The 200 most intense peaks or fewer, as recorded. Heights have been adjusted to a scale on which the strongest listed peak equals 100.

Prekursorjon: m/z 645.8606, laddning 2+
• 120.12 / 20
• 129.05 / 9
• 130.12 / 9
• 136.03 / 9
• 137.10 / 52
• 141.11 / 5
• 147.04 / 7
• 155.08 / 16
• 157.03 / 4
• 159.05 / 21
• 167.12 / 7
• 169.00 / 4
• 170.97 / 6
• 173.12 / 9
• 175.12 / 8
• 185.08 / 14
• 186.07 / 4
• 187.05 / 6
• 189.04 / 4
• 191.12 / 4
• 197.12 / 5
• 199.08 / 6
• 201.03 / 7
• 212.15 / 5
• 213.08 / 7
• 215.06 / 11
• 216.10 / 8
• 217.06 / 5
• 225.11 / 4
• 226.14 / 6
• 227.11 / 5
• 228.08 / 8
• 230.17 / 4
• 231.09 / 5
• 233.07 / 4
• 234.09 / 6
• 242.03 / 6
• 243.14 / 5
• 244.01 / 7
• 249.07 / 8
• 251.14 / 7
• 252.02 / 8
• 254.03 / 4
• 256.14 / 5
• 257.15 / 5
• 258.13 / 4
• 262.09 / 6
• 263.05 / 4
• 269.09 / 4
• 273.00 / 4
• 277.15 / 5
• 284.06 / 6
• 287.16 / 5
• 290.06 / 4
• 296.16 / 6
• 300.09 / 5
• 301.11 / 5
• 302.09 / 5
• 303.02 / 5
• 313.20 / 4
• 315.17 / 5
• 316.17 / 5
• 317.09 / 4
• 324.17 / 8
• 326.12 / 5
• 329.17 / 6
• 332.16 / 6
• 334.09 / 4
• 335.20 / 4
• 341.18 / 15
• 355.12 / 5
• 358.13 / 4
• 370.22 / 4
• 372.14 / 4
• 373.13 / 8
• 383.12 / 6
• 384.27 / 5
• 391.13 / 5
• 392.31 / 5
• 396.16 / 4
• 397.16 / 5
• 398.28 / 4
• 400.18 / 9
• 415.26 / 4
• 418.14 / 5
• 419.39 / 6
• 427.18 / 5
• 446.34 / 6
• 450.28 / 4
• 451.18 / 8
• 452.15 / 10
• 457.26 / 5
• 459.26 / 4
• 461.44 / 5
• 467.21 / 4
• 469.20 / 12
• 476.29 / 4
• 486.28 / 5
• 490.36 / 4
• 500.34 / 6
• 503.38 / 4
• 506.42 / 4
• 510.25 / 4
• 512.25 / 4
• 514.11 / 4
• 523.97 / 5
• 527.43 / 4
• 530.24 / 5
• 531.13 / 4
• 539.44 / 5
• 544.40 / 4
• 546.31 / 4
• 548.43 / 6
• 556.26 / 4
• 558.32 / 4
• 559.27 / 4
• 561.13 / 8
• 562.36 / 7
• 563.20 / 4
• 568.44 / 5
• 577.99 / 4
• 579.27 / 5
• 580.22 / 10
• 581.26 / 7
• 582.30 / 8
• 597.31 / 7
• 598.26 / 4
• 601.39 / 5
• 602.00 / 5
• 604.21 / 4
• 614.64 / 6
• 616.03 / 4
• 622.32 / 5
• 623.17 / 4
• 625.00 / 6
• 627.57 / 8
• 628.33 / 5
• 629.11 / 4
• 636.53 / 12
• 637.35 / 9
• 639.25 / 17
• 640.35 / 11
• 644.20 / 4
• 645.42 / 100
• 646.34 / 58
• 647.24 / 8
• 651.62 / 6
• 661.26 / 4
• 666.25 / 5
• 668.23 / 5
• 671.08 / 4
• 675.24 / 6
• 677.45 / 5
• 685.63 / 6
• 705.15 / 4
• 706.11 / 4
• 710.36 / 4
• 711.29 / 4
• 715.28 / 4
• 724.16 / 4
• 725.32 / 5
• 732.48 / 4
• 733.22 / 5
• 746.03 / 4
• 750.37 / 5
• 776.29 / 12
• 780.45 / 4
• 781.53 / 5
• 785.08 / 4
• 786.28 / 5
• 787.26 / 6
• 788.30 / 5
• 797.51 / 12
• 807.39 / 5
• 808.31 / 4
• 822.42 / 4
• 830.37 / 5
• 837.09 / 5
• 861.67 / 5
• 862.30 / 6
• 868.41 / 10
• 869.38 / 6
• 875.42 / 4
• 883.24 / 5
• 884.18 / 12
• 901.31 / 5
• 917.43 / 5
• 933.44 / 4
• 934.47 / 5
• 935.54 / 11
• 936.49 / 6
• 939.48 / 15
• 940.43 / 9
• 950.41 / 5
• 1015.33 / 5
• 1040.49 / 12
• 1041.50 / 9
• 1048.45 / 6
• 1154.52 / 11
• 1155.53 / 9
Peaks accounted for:
y1	155.08
y2	341.18
y3	469.20
y4	597.31
y5	710.36
y7	868.41
y8	939.48
y9	1040.49
y10	1154.52
b2	251.14
b8	822.42
b9	950.41
y1-H2O	137.10
y3-H2O	451.18
y4-H2O	579.27
y6-NH3	780.45
b2-H2O	233.07
b2-NH3	234.09
b9-NH3	933.44
imm. W	159.05
y7 isotope	869.38
y8 isotope	940.43
y9 isotope	1041.50
y10 isotope	1155.53
ID: K[Label:13C(6)15N(2)]NTAASLQQWK[Label:13C(6)15N(2)] (firm, 99%)
Mods: a heavy SILAC label on K1 and a heavy SILAC label on K11; Molecular formula: C44[13C]12H91N13[15N]4O17; Precursor mass error: +0.3 ppm; Matched intensity: 18%; Cleavages seen: 9 of 10; Protein's organism: Homo sapiens

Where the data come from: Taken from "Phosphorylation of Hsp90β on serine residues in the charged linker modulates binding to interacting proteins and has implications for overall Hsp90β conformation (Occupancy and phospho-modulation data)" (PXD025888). Species of origin: Homo sapiens. Recorded on Orbitrap Fusion. Fragment m/z values are accurate only to about 0.5.